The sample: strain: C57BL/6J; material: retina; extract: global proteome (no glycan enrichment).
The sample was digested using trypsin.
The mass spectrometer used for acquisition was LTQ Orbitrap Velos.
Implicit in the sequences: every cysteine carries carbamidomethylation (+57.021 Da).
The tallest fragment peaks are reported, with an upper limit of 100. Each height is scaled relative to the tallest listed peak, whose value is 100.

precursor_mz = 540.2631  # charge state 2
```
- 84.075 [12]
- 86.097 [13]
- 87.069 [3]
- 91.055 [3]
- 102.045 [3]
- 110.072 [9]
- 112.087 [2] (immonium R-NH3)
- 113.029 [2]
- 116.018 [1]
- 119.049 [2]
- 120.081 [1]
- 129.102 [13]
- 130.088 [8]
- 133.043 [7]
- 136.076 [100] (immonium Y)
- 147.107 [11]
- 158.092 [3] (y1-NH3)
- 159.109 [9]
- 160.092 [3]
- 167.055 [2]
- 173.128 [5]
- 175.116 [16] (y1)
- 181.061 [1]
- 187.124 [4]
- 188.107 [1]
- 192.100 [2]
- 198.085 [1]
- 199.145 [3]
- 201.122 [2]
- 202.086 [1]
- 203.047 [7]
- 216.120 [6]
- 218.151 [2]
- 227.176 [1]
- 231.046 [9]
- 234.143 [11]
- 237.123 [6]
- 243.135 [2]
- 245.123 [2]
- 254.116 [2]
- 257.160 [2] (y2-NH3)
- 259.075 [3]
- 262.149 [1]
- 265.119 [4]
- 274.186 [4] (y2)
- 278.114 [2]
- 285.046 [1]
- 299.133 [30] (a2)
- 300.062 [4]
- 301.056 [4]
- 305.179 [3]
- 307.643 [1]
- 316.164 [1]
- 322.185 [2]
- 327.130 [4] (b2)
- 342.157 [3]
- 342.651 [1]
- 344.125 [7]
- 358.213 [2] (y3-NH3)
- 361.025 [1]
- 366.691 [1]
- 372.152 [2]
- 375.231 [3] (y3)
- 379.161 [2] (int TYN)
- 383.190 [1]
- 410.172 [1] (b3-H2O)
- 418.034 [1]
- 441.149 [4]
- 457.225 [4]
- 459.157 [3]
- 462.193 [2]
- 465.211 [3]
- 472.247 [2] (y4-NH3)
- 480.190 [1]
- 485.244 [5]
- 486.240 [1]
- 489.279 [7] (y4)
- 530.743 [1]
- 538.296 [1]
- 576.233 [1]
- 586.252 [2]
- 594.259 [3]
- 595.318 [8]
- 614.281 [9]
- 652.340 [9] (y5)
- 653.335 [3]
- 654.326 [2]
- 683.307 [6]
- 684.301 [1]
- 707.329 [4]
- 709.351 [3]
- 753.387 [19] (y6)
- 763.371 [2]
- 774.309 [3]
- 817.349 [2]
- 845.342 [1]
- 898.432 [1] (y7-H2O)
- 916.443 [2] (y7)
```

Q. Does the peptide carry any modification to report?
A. No modifications to list.

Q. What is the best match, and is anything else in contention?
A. {"YYTYNTVR": "99%"}

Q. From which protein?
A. Prolactin-inducible protein homolog (Pip, P02816), residues 137 to 144.

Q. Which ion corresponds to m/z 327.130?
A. m/z 327.130 is assigned as b2, that is, the first 2 residues (YY), charge 1+.